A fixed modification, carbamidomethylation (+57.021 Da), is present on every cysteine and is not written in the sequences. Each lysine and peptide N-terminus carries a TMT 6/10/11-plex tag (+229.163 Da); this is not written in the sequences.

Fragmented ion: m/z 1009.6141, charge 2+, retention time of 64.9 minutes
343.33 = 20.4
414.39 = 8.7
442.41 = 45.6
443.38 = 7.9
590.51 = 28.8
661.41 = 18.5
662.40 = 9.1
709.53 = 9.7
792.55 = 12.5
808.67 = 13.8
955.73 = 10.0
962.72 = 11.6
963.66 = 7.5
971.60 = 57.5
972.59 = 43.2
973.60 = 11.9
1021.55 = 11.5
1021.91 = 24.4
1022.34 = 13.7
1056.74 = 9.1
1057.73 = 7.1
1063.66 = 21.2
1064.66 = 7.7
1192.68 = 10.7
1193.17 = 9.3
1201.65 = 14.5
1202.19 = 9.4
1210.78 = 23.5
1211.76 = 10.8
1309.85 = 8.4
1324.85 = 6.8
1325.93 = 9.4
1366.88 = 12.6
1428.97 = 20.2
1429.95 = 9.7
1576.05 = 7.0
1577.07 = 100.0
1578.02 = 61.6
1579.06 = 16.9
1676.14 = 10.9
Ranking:
1) LVPLGVFTGLSN[Deamidated]LTK	very strong
PTMs: deamidation on N12
Formula: C89[13C]8H162N18[15N]2O25
Matched intensity: 65%
Bond coverage: 9 of 14
Species: Mus musculus
Order not shown by the fragments: P3-L4, G9-L10, S11-N12, L13-K15
Peaks accounted for: 590.51 [y3] | 792.55 [y5] | 962.72 [y7] | 1063.66 [y8] | 1210.78 [y9] | 1309.85 [y10] | 1366.88 [y11] | 1577.07 [y13] | 1676.14 [y14] | 343.33 [b1] | 442.41 [b2] | 709.53 [b5] | 808.67 [b6] | 955.73 [b7] | 1056.74 [b8] | 1428.97 [b12] | 1192.68 [y9-H2O] | 414.39 [a2] | 443.38 [b2 isotope] | 963.66 [y7 isotope] | 1057.73 [b8 isotope] | 1064.66 [y8 isotope] | 1211.76 [y9 isotope] | 1429.95 [b12 isotope] | 1578.02 [y13 isotope]

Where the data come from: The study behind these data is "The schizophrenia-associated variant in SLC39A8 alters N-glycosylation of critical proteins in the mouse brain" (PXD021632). Sample origin: Mus musculus. Conditions of this sample: material: cerebral cortex; time: adult; extract: N-glycopeptides (HILIC and multi-lectin enrichment, PNGase F deglycosylated); fraction: 15. Proteolytic enzyme: trypsin. Tandem mass spectra were obtained on Orbitrap Fusion Lumos by means of CID fragmentation. Fragments were measured at unit resolution, so match them within 0.5 m/z.